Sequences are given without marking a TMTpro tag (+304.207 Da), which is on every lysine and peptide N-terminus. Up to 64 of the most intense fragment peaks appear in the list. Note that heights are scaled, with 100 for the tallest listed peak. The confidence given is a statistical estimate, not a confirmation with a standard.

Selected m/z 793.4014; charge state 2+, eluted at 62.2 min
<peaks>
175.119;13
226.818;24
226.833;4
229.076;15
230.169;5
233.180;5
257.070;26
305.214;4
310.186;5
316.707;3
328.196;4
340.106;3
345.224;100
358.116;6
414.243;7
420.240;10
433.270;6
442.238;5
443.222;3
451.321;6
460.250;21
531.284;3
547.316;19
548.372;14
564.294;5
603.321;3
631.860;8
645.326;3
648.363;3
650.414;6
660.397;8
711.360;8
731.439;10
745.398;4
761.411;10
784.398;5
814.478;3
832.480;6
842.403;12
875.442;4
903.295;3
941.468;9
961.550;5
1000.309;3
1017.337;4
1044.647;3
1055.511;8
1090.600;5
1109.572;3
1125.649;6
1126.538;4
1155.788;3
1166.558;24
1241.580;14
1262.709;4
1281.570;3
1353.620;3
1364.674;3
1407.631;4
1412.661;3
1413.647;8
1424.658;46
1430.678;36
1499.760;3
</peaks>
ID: DGSFMVNAN[+0.9840]GLR, high, 99%
Monoisotopic mass: 1584.7891 Da; Mass error: -0.5 ppm; Intensity explained: 43%; From protein: Lipoprotein (Bd0415, Q6MQP5); Protein positions: 300-311; Species: Bdellovibrio bacteriovorus; Observed mass: 1584.788 Da
Interpreted peaks: y3 345.224, y11 1166.558, y4 460.250, b9 1241.580, y1 175.119, b5 842.403, b1 420.240, b6 941.468, b4 711.360, b7 1055.511, precursor-H2O++ 784.398, y4-H2O 442.238, b3 564.294, y3-NH3 328.196, y8 875.442, intact tag 305.214, b8 1126.538, b10-NH3 1281.570, y5 531.284, y6 645.326, y4-NH3 443.222

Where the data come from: The peptides result from digestion with trypsin. Data acquired on Orbitrap Fusion Lumos.